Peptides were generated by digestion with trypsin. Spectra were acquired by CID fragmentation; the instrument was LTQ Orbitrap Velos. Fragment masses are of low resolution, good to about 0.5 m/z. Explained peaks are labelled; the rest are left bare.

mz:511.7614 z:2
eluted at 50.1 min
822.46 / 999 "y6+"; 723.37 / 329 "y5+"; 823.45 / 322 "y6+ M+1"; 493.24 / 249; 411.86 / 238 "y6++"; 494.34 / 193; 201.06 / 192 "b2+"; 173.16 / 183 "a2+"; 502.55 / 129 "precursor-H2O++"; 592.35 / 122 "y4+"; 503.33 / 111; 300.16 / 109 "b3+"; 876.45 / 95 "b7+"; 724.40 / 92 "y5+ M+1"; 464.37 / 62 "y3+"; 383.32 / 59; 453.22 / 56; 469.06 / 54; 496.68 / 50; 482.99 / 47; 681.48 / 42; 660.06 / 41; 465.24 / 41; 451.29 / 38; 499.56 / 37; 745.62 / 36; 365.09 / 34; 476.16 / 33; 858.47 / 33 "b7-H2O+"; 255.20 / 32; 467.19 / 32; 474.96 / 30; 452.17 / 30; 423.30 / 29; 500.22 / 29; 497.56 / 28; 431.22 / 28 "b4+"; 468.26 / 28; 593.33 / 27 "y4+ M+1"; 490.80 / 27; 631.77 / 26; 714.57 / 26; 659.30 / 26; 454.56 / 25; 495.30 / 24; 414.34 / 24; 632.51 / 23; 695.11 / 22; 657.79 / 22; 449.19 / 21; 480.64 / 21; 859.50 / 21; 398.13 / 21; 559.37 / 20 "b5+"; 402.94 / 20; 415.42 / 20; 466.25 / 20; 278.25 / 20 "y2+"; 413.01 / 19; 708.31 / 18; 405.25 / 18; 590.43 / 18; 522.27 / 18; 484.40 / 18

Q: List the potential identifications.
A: SIVMQWMK
Assignment confidence: almost certain

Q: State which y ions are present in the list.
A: y2, y3, y4, y5 and y6.

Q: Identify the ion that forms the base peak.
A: m/z 822.46 is y6+: the last 6 residues (VMQWMK), charge 1+.

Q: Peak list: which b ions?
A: b2, b3, b4, b5 and b7.